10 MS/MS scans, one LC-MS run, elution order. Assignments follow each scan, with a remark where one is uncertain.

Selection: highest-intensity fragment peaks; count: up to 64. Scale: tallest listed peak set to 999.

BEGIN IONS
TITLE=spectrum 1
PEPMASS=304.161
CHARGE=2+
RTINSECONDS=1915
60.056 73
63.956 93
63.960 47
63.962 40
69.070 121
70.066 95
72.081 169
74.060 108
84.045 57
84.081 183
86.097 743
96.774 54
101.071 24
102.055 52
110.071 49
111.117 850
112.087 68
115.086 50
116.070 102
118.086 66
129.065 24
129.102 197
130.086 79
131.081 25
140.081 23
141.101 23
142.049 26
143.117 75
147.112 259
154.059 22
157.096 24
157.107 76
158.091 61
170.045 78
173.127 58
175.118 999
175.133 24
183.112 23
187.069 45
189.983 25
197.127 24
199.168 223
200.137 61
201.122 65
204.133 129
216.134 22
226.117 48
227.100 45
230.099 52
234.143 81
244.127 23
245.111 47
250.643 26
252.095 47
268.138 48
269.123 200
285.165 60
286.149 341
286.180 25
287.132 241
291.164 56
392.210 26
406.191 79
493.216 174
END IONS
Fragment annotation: nothing assigned
Interpretation: not identified

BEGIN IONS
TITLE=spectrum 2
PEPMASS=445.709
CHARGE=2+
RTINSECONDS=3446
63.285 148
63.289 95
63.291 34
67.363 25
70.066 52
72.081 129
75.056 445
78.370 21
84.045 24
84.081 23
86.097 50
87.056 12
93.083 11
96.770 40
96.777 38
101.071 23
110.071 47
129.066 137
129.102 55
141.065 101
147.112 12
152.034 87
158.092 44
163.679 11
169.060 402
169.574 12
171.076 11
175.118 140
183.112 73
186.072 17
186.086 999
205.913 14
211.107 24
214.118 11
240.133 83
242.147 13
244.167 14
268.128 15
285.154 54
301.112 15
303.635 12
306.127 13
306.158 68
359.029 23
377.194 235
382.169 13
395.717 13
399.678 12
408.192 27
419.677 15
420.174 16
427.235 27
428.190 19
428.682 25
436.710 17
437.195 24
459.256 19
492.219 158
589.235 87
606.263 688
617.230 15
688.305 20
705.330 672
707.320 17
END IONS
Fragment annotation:
175.12  y1 +R
306.16  y2 +M
377.19  y3 +A
492.22  y4 +D
606.26  y5 +N
303.64  y5²⁺
705.33  y6 +V
186.09  b2 +GQ
285.15  b3 +V
589.24  y5-NH3
688.31  y6-NH3
408.19  y7-H2O²⁺
169.06  b2-NH3
268.13  b3-NH3
382.17  b4-NH3
158.09  a2
437.20  prec-NH3²⁺
214.12  int VN
301.11  int NDA
72.08  Imm-V
84.05  Imm-Q-NH3
87.06  Imm-N
101.07  Imm-Q
Interpretation: GQVNDAMR (firm, 99%)
Explained intensity: 67%

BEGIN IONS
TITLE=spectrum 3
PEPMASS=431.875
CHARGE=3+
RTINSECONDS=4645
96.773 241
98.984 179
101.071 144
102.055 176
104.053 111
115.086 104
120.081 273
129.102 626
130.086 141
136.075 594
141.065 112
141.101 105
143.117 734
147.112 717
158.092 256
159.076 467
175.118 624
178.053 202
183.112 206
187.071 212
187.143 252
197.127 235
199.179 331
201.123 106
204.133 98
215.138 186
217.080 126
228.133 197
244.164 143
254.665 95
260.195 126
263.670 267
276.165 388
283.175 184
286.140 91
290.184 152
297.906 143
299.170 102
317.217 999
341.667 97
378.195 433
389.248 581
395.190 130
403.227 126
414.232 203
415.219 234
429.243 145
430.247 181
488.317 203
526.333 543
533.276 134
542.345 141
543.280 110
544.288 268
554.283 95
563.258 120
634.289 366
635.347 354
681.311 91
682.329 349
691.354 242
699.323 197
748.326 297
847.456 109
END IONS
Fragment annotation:
147.11  y1 +K
244.16  y2 +P
526.33  y5 +PGK
263.67  y5²⁺
847.46  y8 +TGY
554.28  y10²⁺ +EM
187.07  b2 +DA
129.10  y1-H2O
130.09  y1-NH3
159.08  a2
283.18  int PGK
102.06  Imm-E
104.05  Imm-M
136.08  Imm-Y
Interpretation: DAEMTGYPGKPK (good, 90%)
Explained intensity: 27%

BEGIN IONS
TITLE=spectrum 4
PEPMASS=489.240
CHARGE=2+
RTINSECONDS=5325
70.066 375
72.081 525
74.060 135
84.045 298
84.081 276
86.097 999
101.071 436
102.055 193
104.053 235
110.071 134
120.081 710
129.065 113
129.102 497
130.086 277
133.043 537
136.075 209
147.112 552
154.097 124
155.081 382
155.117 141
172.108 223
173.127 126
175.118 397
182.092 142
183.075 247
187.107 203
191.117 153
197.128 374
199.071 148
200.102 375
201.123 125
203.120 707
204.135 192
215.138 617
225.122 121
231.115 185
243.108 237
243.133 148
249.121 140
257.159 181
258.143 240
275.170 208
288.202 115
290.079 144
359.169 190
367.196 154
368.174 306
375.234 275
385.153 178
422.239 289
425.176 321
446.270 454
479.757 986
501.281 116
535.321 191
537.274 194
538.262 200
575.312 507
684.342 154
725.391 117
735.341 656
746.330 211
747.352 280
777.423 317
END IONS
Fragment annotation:
175.12  y1 +R
288.20  y2 +L
375.23  y3 +S
446.27  y4 +A
575.31  y5 +E
735.34  y6 +C(cam)
368.17  y6²⁺
243.13  b2 +EI
359.17  y6-H2O²⁺
225.12  b2-H2O
385.15  b3-H2O
102.06  a1
215.14  a2
84.05  Imm-E-H2O
86.10  Imm-L/I
133.04  Imm-C(cam)
Interpretation: EIC(cam)EASLR (firm, 98%)
Explained intensity: 32%

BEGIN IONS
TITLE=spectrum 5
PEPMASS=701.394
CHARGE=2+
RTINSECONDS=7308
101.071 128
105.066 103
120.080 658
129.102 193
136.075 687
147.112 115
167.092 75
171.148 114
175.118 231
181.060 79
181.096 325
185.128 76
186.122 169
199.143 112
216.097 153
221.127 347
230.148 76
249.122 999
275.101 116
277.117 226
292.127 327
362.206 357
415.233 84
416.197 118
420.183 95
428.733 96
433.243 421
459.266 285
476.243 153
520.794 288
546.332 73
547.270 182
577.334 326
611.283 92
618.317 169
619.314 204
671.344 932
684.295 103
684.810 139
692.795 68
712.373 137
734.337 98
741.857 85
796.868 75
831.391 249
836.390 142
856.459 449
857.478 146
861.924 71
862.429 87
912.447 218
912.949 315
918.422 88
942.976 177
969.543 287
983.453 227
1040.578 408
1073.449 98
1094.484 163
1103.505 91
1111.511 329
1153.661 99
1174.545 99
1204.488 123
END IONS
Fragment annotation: nothing assigned
Interpretation: no reliable match

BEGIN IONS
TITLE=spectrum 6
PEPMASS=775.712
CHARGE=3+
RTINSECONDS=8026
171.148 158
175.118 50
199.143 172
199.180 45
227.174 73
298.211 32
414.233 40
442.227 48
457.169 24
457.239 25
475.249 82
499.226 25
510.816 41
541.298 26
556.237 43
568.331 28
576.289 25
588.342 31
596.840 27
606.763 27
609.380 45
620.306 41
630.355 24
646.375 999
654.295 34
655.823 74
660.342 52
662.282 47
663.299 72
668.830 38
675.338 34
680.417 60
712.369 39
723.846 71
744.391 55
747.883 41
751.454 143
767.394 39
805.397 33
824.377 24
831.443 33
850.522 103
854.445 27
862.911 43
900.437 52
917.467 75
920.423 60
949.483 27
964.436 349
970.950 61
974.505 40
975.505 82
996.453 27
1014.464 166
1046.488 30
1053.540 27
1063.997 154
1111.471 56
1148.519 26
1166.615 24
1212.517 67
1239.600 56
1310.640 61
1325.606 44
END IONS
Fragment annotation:
175.12  y1 +R
630.36  y6
854.45  y8 +SH
1053.54  y10 +AQ
1239.60  y12 +GE
620.31  y12²⁺
1310.64  y13 +A
655.82  y13²⁺
712.37  y14²⁺ +I
747.88  y15²⁺ +A
805.40  y16²⁺ +D
862.91  y17²⁺ +D
920.42  y18²⁺ +D
970.95  y19²⁺ +T
1014.46  y20²⁺ +S
1064.00  y21²⁺ +V
199.14  b2 +VV
298.21  b3 +V
1325.61  b14-H2O
171.15  a2
Interpretation: VVVSTDDDAIAGEAQSHGAEVVR (firm, 99%)
Explained intensity: 29%
Probably co-isolated: LILTM(ox)PESM(ox)SIER, charge 2, m/z 776.39; its peaks: b2 227.17, b5 588.34, y8 964.44, y9 1111.47, y10 1212.52

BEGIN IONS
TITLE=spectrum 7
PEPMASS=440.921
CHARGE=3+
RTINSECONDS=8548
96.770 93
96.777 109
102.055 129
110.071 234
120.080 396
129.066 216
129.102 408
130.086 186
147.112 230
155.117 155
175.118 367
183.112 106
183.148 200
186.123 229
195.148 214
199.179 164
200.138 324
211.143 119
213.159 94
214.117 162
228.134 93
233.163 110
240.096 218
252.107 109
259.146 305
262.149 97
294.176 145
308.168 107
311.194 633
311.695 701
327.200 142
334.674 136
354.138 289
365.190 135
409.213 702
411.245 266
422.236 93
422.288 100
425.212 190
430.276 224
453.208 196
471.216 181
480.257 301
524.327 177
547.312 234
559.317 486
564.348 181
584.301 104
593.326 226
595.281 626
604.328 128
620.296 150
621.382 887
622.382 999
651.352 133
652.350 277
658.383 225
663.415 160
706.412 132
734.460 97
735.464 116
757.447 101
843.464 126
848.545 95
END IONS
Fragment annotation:
147.11  y1 +K
593.33  y5
706.41  y6 +L
843.46  y7 +H
422.24  y7²⁺
547.31  y9²⁺ +HL
604.33  y10²⁺ +N
228.13  b2 +LN
365.19  b3 +H
308.17  b5²⁺ +LH
129.10  y1-H2O
130.09  y1-NH3
200.14  a2
102.06  Imm-E
110.07  Imm-H
120.08  Imm-F
Interpretation: LNHLHLGFLEK (good, 90%)
Explained intensity: 21%

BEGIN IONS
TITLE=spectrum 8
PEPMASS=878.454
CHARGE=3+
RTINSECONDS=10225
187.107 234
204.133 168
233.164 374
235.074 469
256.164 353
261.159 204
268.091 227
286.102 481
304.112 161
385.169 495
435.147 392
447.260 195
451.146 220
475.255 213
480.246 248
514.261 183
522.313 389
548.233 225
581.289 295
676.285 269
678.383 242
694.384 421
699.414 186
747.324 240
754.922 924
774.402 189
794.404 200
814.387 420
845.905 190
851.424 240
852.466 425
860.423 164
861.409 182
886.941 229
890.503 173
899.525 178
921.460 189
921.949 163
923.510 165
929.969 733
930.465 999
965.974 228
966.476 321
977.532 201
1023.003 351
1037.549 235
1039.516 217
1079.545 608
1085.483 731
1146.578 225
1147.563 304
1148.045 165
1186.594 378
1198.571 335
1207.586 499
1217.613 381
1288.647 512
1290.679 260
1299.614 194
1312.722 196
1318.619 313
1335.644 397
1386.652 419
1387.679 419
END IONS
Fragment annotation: nothing assigned
Interpretation: not identified

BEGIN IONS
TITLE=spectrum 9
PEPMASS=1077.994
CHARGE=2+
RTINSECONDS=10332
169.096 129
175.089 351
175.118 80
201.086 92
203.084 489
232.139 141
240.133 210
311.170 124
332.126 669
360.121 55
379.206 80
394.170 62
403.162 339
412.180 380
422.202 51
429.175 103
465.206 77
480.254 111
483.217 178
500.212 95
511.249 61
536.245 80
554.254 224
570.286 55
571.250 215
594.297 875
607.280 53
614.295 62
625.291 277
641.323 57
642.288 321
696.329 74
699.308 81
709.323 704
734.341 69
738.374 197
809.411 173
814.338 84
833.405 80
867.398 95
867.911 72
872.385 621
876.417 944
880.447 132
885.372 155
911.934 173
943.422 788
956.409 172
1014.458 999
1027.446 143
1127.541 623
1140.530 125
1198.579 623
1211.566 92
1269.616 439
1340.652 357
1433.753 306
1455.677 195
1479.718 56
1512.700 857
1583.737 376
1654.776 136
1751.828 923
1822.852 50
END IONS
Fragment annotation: nothing assigned
Interpretation: no confident match

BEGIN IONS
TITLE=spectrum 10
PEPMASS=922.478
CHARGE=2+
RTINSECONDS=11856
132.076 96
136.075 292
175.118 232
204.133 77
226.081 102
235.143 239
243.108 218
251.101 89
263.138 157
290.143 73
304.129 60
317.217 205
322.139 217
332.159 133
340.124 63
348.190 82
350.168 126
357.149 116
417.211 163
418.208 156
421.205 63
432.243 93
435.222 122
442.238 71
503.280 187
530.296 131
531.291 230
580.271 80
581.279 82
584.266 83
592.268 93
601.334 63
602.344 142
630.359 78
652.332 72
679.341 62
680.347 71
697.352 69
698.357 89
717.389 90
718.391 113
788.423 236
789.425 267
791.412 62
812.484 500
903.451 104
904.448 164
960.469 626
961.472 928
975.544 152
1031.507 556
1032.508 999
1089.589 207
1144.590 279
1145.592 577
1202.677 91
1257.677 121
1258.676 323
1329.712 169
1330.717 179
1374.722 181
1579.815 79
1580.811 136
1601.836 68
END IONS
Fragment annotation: nothing assigned
Interpretation: no reliable match
Part of the spectrum fits: YVSYALLAGDASVLQDR, charge 2, m/z 920.97; its peaks: y1 175.12, b2 263.14, y2 290.14, b3 350.17, y3 418.21, y4 531.29, y5 630.36, b6 697.35, y6 717.39, y7 788.42, y8 903.45, y9 960.47, y10 1031.51, y11 1144.59, y12 1257.68

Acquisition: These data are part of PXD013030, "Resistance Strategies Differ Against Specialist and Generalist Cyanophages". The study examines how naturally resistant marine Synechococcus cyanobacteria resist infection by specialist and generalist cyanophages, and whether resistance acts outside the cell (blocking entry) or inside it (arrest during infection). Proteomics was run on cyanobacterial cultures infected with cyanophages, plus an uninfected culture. Recorded for this sample: organism: Synechococcus; treatment: cyanophage infection. Enzyme used for proteolysis: trypsin. Which instrument and fragmentation? Q Exactive and HCD.